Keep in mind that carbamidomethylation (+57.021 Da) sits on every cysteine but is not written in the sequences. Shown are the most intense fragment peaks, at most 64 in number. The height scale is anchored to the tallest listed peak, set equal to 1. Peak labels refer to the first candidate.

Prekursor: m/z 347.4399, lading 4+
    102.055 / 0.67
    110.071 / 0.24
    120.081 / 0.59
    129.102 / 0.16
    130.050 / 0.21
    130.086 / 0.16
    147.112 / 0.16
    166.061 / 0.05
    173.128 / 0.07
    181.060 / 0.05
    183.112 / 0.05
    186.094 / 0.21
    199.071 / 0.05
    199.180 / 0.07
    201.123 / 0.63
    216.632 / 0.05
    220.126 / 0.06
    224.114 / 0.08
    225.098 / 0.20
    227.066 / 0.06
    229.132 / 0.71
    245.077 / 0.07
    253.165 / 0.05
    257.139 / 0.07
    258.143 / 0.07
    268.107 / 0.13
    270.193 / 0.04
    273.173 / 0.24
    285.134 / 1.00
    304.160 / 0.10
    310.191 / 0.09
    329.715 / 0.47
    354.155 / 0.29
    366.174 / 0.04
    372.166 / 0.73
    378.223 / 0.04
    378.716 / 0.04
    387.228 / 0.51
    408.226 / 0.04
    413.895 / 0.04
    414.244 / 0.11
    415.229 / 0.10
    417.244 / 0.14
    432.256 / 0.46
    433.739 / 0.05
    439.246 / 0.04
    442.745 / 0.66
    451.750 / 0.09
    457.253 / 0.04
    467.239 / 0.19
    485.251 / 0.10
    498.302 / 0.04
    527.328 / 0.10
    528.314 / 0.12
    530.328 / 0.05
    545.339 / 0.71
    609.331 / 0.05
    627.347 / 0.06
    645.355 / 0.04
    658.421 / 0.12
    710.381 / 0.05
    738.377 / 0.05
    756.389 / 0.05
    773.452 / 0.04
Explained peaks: {"147.112": "y_1 +K", "432.256": "y_3 +RE", "216.632": "y_3^2+", "545.339": "y_4 +I", "273.173": "y_4^2+", "658.421": "y_5 +L", "329.715": "y_5^2+", "773.452": "y_6 +D", "387.228": "y_6^2+", "451.750": "y_7^2+ +E", "413.895": "y_10^3+ +HSL", "285.134": "b_2 +FH", "372.166": "b_3 +S", "485.251": "b_4 +L", "129.102": "y_1-18", "130.086": "y_1-17", "258.143": "y_2-18", "414.244": "y_3-18", "415.229": "y_3-17", "527.328": "y_4-18", "528.314": "y_4-17", "378.223": "y_6-18^2+", "378.716": "y_6-17^2+", "442.745": "y_7-18^2+", "354.155": "b_3-18", "467.239": "b_4-18", "257.139": "a_2", "457.253": "a_4", "173.128": "int SL-28", "183.112": "int SL-18", "201.123": "int SL", "225.098": "int HS", "227.066": "int ED-18", "245.077": "int ED", "270.193": "int IR", "498.302": "int DLIR", "102.055": "imm. E", "110.071": "imm. H", "120.081": "imm. F"}
Likeliest peptide: FHSLEDLIREK (99%)
Modifications: none | Molecular formula: C62H99N17O19 | Mass error: +0.1 ppm | Bonds covered: 9 of 10 | Protein match: Protein LRATD1 (LRATD1, Q96KN4) | Taxon: Homo sapiens

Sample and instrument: In terms of species, the sample is from Homo sapiens. Recorded for this sample: material: prostate tissue (FFPE radical prostatectomy); extract: whole cell protein extract, SAX fractionated; method: Super-SILAC spike-in reference, Q Exactive. For digestion, trypsin was used. The peptide ions were fragmented by HCD.